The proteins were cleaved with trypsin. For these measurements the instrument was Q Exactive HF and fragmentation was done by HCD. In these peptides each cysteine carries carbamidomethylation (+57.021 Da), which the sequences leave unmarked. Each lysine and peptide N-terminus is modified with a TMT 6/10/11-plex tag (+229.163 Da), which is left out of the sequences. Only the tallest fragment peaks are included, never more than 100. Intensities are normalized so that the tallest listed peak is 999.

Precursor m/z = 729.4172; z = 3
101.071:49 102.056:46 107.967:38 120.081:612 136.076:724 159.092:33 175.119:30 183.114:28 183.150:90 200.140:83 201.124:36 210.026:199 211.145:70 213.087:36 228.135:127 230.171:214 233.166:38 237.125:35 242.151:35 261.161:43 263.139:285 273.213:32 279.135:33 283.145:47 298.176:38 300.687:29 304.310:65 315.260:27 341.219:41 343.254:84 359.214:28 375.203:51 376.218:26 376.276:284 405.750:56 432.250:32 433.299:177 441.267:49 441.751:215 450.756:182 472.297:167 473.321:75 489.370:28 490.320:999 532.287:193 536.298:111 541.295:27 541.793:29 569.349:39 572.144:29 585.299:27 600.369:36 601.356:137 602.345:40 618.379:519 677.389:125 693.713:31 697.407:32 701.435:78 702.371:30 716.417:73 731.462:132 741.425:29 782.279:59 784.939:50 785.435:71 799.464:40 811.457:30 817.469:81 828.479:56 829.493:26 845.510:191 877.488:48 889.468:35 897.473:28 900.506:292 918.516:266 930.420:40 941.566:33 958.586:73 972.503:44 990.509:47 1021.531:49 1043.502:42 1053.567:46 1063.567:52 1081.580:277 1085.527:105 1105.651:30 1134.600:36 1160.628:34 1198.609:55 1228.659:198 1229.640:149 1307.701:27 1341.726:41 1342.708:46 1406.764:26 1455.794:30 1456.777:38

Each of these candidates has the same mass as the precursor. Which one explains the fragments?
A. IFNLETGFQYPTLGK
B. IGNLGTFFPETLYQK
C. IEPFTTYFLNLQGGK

Best fit: C

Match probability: 0.99
Assignments: Imm-Q (101.071) | Imm-E (102.056) | Imm-F (120.081) | Imm-Y (136.076) | int. LN-CO (200.140) | int. LN (228.135) | intact tag (230.171) | int. FL-CO (233.166) | int. LQ (242.151) | int. FL (261.161) | a1+ (315.260) | int. LNL (341.219) | b1+ (343.254) | int. FLN (375.203) | y1+ (376.276) | y2+ (433.299) | b2+ (472.297) | y3+ (490.320) | b3+ (569.349) | y4-H2O+ (600.369) | y4-NH3+ (601.356) | y4+ (618.379) | b4+ (716.417) | y5+ (731.462) | b5-H2O+ (799.464) | b5+ (817.469) | y6-NH3+ (828.479) | y6+ (845.510) | b6-H2O+ (900.506) | b6+ (918.516) | y7-NH3+ (941.566) | y7+ (958.586) | b7-H2O+ (1063.567) | b7+ (1081.580) | y8+ (1105.651) | b8+ (1228.659) | b9+ (1341.726) | b10+ (1455.794)